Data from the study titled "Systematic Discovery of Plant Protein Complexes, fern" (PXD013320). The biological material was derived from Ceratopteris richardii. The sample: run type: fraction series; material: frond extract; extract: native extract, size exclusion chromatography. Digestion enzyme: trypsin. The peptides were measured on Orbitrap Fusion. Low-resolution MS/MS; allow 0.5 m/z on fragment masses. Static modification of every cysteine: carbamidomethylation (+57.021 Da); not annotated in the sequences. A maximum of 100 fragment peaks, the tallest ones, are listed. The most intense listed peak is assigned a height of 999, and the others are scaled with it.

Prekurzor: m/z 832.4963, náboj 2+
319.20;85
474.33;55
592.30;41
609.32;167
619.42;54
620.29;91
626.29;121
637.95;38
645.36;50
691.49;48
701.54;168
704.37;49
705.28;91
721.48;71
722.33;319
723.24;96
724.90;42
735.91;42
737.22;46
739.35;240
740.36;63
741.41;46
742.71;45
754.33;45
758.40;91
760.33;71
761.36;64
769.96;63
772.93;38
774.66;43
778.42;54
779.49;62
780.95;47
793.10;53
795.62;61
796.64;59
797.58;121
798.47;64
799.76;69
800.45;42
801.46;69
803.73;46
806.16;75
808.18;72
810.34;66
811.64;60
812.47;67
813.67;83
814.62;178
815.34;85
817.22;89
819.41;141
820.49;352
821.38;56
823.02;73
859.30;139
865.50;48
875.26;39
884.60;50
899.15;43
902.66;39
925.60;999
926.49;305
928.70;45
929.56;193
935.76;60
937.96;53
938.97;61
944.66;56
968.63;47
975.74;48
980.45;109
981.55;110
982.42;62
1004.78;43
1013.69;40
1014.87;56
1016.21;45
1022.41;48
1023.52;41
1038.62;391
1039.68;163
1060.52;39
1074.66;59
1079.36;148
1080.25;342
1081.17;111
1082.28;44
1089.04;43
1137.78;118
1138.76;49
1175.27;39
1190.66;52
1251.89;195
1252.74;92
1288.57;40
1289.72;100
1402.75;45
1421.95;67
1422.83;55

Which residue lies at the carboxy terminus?
Residue: arginine (R).

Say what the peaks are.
[(474.33, "y4"), (925.60, "y8"), (1038.62, "y9 +I"), (1137.78, "y10 +V"), (1251.89, "y11 +N"), (626.29, "b6"), (739.35, "b7 +I"), (1190.66, "b11"), (1289.72, "b12 +V"), (609.32, "b6-NH3"), (722.33, "b7-NH3"), (819.41, "b8-NH3"), (1060.52, "b10-NH3"), (723.24, "b7-NH3 isotope"), (740.36, "b7 isotope"), (926.49, "y8 isotope"), (1039.68, "y9 isotope"), (1138.76, "y10 isotope"), (1252.74, "y11 isotope")]

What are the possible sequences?
NQGLNVIPQILVVTR
P(correct): 0.99
Could also be: none close